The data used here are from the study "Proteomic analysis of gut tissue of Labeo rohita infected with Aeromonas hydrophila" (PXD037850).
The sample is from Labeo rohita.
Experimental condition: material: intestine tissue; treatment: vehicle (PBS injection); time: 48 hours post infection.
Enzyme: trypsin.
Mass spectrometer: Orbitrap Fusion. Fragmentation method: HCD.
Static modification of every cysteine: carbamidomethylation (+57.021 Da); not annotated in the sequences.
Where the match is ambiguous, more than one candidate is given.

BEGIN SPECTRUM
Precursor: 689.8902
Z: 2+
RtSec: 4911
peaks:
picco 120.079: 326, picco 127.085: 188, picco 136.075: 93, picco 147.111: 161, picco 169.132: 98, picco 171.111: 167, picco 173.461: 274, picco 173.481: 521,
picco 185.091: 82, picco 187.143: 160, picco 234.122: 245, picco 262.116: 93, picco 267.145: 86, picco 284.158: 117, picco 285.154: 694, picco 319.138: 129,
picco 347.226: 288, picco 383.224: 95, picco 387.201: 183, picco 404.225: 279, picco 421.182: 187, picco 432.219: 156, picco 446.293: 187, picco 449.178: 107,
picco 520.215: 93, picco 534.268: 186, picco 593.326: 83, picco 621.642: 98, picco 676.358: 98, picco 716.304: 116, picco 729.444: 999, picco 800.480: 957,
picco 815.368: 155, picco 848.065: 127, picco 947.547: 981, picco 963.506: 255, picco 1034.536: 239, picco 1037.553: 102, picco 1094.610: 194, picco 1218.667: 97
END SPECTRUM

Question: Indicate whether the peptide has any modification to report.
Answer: No, none.

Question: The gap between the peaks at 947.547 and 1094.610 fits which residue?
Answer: Taking the difference yields 147.063, in agreement with phenylalanine (F), residue mass 147.068.

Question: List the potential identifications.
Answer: LGNFFAPSVVSLK [0.99]

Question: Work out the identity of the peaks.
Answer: 147.11 -> y1, 347.23 -> y3, 446.29 -> y4, 729.44 -> y7, 800.48 -> y8, 947.55 -> y9, 1094.61 -> y10, 171.11 -> b2, 285.15 -> b3, 432.22 -> b4, 267.15 -> b3-H2O, 404.23 -> a4, 185.09 -> internal PS, 234.12 -> internal NF-CO, 262.12 -> internal NF, 284.16 -> internal PSV, 319.14 -> internal GNF, 383.22 -> internal PSVV, 120.08 -> imm F